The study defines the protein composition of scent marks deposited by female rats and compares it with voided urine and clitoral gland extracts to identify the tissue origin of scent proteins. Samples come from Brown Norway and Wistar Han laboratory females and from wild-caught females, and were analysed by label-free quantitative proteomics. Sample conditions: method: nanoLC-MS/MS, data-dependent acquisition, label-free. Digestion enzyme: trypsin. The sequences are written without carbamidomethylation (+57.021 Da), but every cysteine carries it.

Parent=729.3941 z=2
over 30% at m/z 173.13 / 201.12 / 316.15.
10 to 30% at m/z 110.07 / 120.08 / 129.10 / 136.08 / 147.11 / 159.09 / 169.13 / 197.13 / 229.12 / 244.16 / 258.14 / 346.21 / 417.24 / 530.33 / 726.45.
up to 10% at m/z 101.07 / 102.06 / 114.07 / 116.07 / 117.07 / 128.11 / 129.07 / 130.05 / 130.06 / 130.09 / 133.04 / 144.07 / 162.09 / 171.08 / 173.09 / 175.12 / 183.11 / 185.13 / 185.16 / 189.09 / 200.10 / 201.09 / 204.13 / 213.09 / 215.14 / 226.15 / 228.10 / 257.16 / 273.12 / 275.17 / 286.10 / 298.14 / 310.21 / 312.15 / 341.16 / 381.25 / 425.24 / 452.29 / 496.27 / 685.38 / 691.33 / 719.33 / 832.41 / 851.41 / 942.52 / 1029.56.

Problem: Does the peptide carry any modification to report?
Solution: None.

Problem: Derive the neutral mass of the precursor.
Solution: Applying (m/z − 1.00728) × 2 yields 1456.774 Da.

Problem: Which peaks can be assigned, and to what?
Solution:
147.11 → y1
275.17 → y2
346.21 → y3
417.24 → y4
530.33 → y5
726.45 → y7
942.52 → y9
1029.56 → y10
201.12 → b2
316.15 → b3
129.10 → y1-18
130.09 → y1-17
257.16 → y2-18
258.14 → y2-17
183.11 → b2-18
298.14 → b3-18
173.13 → a2
169.13 → int. PV-28
171.08 → int. ST-18
185.13 → int. LA
189.09 → int. ST
197.13 → int. PV
200.10 → int. AQ
213.09 → int. DP
229.12 → int. LD
310.21 → int. PVL
312.15 → int. DPV
381.25 → int. PVLA
425.24 → int. DPVL
452.29 → int. PVLAA
101.07 → imm. Q

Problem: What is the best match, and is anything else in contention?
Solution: SLDLSTDPVLAAQK [0.99]

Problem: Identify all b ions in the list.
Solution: b2 and b3.